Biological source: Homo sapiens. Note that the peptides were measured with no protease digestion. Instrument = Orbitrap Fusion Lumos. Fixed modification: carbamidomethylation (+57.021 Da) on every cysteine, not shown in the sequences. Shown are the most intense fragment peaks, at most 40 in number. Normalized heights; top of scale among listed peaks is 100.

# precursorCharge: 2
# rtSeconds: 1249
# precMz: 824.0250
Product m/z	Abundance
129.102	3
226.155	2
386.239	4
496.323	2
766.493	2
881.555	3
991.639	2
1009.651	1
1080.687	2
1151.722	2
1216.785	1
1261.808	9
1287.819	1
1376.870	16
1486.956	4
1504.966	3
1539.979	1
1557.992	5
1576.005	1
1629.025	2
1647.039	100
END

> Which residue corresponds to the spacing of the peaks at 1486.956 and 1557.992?
It works out to 71.036, which fits alanine (A) (residue mass 71.037).

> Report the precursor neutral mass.
1646.035 Da = 2 × (m/z − 1.00728).

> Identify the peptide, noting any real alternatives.
AAKPKAAKPKAAKPKAA [0.99]

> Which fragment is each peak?
1647.039 p, 1376.870 y14, 1261.808 b13, 1557.992 b16, 386.239 y4, 1486.956 b15, 881.555 y9, 1504.966 y15, 766.493 b8, 1151.722 y12, 991.639 b10, 496.323 b5, 1080.687 y11, 1009.651 y10, 1539.979 b16-18, 1576.005 y16